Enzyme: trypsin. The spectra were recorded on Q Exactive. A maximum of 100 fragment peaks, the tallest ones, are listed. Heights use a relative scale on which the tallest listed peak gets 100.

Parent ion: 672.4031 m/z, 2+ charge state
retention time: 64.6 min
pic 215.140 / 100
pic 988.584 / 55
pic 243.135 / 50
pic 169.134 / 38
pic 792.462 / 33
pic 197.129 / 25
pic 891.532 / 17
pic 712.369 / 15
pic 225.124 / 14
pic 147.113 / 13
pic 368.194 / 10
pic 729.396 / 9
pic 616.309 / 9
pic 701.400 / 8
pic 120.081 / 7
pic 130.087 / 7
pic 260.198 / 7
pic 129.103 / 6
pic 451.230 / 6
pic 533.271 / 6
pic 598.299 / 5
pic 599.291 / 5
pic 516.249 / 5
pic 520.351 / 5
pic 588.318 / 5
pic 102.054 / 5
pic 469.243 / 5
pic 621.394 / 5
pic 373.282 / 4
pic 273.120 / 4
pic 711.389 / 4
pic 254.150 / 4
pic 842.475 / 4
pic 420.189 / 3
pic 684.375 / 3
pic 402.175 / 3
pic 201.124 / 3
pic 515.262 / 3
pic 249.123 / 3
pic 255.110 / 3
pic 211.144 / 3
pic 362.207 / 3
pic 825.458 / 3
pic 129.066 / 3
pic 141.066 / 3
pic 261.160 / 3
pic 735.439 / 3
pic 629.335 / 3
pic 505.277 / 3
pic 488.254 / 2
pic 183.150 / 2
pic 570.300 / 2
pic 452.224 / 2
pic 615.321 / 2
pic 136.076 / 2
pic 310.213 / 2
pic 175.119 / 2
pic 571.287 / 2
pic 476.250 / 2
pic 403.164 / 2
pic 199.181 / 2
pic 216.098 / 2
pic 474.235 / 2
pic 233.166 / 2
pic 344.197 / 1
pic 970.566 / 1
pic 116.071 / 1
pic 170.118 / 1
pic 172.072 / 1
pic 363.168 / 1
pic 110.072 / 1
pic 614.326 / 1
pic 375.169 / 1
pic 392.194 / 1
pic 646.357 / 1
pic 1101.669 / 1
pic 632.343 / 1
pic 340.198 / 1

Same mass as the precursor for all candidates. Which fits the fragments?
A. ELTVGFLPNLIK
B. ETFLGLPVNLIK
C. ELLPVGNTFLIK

ELLPVGNTFLIK, listed as C. The b and y ion matches total 5 for A, 3 for B and 11 for C.

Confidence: 0.99
Explained peaks:
102.054 → a1
120.081 → immonium F
129.103 → y1-H2O
130.087 → y1-NH3
147.113 → y1
169.134 → internal PV-CO
172.072 → internal GN
183.150 → internal LP-CO
197.129 → internal PV
211.144 → internal LP
215.140 → a2
216.098 → internal NT
225.124 → b2-H2O
233.166 → internal FL-CO
243.135 → b2
249.123 → internal TF
254.150 → internal PVG
255.110 → internal GNT-H2O
260.198 → y2
261.160 → internal FL
273.120 → internal GNT
310.213 → internal LPV
344.197 → internal TFL-H2O
362.207 → internal TFL
363.168 → internal NTF
368.194 → internal PVGN
373.282 → y3
420.189 → internal GNTF
469.243 → internal PVGNT
476.250 → internal NTFL
520.351 → y4
616.309 → internal PVGNTF
621.394 → y5
735.439 → y6
792.462 → y7
891.532 → y8
970.566 → y9-H2O
988.584 → y9
1101.669 → y10